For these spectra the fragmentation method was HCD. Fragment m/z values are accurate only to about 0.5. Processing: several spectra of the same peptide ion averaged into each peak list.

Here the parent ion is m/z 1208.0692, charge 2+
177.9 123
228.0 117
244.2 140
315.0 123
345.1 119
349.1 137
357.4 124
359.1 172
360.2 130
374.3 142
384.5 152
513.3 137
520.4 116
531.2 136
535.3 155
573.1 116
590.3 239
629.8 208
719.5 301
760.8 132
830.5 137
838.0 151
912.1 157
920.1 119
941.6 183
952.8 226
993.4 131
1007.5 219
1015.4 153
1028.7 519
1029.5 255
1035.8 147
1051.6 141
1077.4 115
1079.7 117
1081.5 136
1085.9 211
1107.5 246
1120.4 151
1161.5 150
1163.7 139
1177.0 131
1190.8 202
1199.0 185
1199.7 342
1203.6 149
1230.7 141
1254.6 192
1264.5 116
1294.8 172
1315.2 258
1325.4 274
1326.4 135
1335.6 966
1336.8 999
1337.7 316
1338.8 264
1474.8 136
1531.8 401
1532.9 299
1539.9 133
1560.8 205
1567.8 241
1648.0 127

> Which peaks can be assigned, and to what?
| m/z | ion |
|---|---|
| 1028.7 | y(18)(2+) |
| 719.5 | y(12)(2+) |
| 1325.4 | y(11) |
| 1107.5 | y(9) |
| 1567.8 | y(13) |
| 590.3 | y(5) |
| 1254.6 | y(10) |
| 1199.0 | parent-H2O(2+) |
| 359.1 | b(3) |
| 1161.5 | b(11) |
| 513.3 | b(5)-H2O |
| 830.5 | b(8)-H2O |
| 531.2 | b(5) |
| 1326.4 | y(11) isotope |
| 993.4 | y(17)(2+) |
| 573.1 | y(5)-NH3 |

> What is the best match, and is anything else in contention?
TEQATTTDELAFTRPYGEQEK (0.99)

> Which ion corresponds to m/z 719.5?
The signal at m/z 719.5 is annotated y(12)(2+): the last 12 residues (LAFTRPYGEQEK), charge 2+.

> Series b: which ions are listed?
b3, b5 and b11.